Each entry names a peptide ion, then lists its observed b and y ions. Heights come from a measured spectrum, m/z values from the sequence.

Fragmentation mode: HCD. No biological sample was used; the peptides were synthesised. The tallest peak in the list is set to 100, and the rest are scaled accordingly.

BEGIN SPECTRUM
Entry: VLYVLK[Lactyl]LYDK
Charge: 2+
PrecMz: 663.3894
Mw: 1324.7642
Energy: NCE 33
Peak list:
- 147.113 : 9.4% y1
- 213.160 : 70.4% b2
- 262.140 : 17.3% y2
- 376.223 : 41.1% b3
- 425.203 : 34.7% y3
- 426.247 : 4.6% y6++
- 475.292 : 4.5% b4
- 475.781 : 1.2% y7++
- 538.287 : 41.7% y4
- 557.313 : 0.7% y8++
- 588.376 : 1.1% b5
- 738.403 : 51.7% y5
- 788.492 : 1.6% b6
- 851.487 : 97.7% y6
- 901.576 : 0.8% b7
- 950.556 : 61.5% y7
- 1113.619 : 100.0% y8
- 1226.703 : 13.6% y9
END SPECTRUM

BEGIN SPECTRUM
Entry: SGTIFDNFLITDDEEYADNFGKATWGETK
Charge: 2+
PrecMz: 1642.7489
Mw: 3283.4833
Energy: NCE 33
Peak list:
- 147.113 : 27.1% y1
- 246.108 : 100.0% b3
- 248.160 : 93.4% y2
- 359.193 : 43.5% b4
- 506.261 : 28.2% b5
- 621.288 : 32.4% b6
- 882.399 : 84.3% b8
END SPECTRUM

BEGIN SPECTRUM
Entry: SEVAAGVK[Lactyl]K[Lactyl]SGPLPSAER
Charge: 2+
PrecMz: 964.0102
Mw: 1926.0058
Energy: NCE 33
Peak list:
- 175.119 : 24.0% y1
- 217.082 : 42.4% b2
- 304.162 : 7.4% y2
- 316.150 : 39.6% b3
- 375.199 : 9.2% y3
- 387.187 : 21.9% b4
- 458.225 : 6.6% b5
- 462.231 : 8.1% y4
- 515.246 : 14.5% b6
- 559.283 : 90.8% y5
- 614.314 : 10.0% b7
- 657.357 : 3.2% y11++
- 672.367 : 3.5% y6
- 769.420 : 25.8% y7
- 814.430 : 7.2% b8
- 826.442 : 60.6% y8
- 913.474 : 100.0% y9
- 1014.547 : 3.7% b9
- 1113.590 : 71.9% y10
- 1313.706 : 93.8% y11
- 1412.774 : 19.6% y12
- 1469.796 : 75.1% y13
- 1540.833 : 31.5% y14
- 1611.870 : 13.7% y15
- 1710.938 : 2.0% y16
END SPECTRUM

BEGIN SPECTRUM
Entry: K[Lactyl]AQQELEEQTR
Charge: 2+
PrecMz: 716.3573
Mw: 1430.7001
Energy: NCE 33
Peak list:
- 175.119 : 100.0% y1
- 272.160 : 15.5% b2
- 276.167 : 6.2% y2
- 400.219 : 16.1% b3
- 404.225 : 9.5% y3
- 533.268 : 13.2% y4
- 616.299 : 10.8% y10++
- 657.320 : 7.6% b5
- 662.310 : 19.8% y5
- 775.394 : 14.1% y6
- 904.437 : 15.6% y7
- 1032.496 : 7.1% y8
- 1160.554 : 7.2% y9
END SPECTRUM

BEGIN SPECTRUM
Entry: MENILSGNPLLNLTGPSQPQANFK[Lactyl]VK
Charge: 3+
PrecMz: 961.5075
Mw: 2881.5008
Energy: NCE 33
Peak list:
- 147.113 : 6.4% y1
- 246.181 : 4.7% y2
- 261.090 : 15.0% b2
- 354.208 : 1.2% y5++
- 375.133 : 37.5% b3
- 446.297 : 10.2% y3
- 488.217 : 15.8% b4
- 502.282 : 10.9% y8++
- 566.311 : 1.9% y9++
- 593.366 : 7.8% y4
- 601.301 : 6.2% b5
- 658.354 : 4.7% y11++
- 686.865 : 3.7% y12++
- 688.333 : 2.9% b6
- 707.409 : 10.7% y5
- 745.355 : 1.4% b7
- 778.446 : 15.7% y6
- 859.398 : 10.3% b8
- 906.504 : 5.9% y7
- 907.494 : 2.3% y16++
- 956.451 : 3.3% b9
- 1003.557 : 100.0% y8
- 1012.562 : 1.0% y18++
- 1069.535 : 4.0% b10
- 1131.616 : 3.4% y9
- 1182.619 : 3.0% b11
- 1218.648 : 5.3% y10
- 1296.662 : 1.8% b12
- 1315.700 : 18.6% y11
- 1372.722 : 22.3% y12
- 1409.746 : 1.5% b13
- 1473.770 : 13.2% y13
- 1510.793 : 1.0% b14
- 1586.854 : 1.8% y14
- 1700.897 : 3.5% y15
- 1813.981 : 1.1% y16
END SPECTRUM

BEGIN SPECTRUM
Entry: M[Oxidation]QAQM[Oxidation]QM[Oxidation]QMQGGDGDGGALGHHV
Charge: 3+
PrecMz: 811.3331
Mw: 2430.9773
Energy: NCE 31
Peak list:
- 118.086 : 6.7% y1
- 255.145 : 50.6% y2
- 276.101 : 99.0% b2
- 347.138 : 42.5% b3
- 374.198 : 10.0% y8++
- 392.204 : 20.5% y3
- 431.712 : 11.2% y9++
- 449.226 : 84.9% y4
- 475.197 : 67.1% b4
- 546.247 : 14.5% y12++
- 562.310 : 30.1% y5
- 574.758 : 28.0% y13++
- 622.232 : 4.6% b5
- 633.347 : 9.9% y6
- 638.787 : 4.5% y14++
- 690.368 : 27.3% y7
- 750.291 : 66.1% b6
- 862.417 : 28.2% y9
- 897.326 : 9.0% b7
- 919.438 : 58.6% y10
- 979.401 : 21.0% y19++
- 1025.385 : 17.5% b8
- 1034.465 : 45.5% y11
- 1078.949 : 4.6% y21++
- 1091.486 : 38.7% y12
- 1148.508 : 100.0% y13
- 1535.666 : 2.4% y16
END SPECTRUM

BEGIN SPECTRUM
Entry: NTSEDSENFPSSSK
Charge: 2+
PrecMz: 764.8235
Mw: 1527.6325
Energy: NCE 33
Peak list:
- 147.113 : 29.5% y1
- 216.098 : 39.8% b2
- 234.145 : 7.1% y2
- 321.177 : 10.1% y3
- 408.209 : 10.0% y4
- 505.262 : 100.0% y5
- 652.330 : 17.8% y6
- 766.373 : 15.0% y7
- 895.416 : 12.3% y8
- 982.448 : 18.2% y9
- 1097.475 : 28.7% y10
- 1226.517 : 17.4% y11
- 1313.549 : 38.5% y12
END SPECTRUM